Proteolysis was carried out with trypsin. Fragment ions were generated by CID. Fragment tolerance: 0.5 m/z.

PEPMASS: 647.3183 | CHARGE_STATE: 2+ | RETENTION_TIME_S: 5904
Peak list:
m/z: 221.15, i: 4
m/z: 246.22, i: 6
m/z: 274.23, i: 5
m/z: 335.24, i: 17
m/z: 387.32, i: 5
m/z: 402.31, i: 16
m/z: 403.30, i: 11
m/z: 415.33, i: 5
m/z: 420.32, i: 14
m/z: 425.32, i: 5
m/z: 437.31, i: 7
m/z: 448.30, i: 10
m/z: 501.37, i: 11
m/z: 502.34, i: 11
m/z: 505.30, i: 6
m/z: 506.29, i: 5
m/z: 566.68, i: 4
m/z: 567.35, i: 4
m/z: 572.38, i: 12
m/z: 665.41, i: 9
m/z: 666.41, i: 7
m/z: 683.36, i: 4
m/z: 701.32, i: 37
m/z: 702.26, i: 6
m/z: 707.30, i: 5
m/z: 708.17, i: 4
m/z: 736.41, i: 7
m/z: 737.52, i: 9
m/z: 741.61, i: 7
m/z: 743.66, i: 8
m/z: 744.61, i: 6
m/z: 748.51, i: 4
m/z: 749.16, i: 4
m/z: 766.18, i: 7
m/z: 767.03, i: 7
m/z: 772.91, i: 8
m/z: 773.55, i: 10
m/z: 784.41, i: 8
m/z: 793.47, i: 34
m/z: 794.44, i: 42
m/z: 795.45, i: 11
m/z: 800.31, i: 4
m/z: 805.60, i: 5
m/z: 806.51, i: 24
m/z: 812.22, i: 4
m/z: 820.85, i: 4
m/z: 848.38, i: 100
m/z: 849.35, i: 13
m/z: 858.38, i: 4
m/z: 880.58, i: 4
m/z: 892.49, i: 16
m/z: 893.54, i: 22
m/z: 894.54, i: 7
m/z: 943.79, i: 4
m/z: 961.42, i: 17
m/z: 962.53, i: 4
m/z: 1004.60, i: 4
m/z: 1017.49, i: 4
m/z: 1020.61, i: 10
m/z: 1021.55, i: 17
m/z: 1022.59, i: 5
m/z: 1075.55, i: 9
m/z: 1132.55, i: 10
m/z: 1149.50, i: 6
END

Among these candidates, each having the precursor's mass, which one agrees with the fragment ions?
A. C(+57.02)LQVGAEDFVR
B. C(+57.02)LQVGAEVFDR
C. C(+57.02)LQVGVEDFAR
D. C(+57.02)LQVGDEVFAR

B = C(+57.02)LQVGAEVFDR. Matched b and y ions stand at 9 for A, 11 for B, 9 for C and 9 for D.

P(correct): 99%
Assignments: 246.22 -> a2, 274.23 -> b2, 402.31 -> b3, 420.32 -> y3-17, 437.31 -> y3, 501.37 -> b4, 567.35 -> y10^2, 665.41 -> y5, 736.41 -> y6, 793.47 -> y7, 892.49 -> y8, 1004.60 -> b9, 1020.61 -> y9